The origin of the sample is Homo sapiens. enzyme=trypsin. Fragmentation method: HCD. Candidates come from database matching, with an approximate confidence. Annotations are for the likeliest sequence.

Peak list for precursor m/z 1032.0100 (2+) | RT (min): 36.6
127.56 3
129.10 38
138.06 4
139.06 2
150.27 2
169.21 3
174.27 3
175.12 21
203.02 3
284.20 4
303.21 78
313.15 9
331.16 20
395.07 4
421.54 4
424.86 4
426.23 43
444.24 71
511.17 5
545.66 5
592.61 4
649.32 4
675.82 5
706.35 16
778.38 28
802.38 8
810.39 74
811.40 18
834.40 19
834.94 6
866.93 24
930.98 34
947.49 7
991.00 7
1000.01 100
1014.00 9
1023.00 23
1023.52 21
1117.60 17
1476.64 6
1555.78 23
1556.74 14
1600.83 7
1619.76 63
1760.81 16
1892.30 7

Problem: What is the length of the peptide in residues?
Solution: It has 19 residues.

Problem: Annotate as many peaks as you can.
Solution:
- 175.12: y1
- 303.21: y2
- 649.32: y6
- 706.35: y7
- 834.40: y8
- 947.49: y9
- 1117.60: y11
- 1619.76: y15
- 810.39: y15²⁺
- 866.93: y16²⁺
- 930.98: y17²⁺
- 331.16: b3
- 444.24: b4
- 1760.81: b17
- 1555.78: y15-CH4SO
- 313.15: b3-H2O
- 426.23: b4-H2O
- 1000.01: precursor-CH4SO²⁺
- 1023.00: precursor-H2O²⁺
- 284.20: int(GLL)

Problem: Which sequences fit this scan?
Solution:
1) SDKLPEEM[+15.9949]GLLQGSSGDKR (confidence 99%)

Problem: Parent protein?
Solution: Cell surface glycoprotein MUC18 (MCAM, P43121), residues 614 to 632.

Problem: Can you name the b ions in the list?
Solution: b3, b4 and b17.

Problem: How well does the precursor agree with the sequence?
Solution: The calculated m/z is 1032.0073, so the error is +2.6 ppm.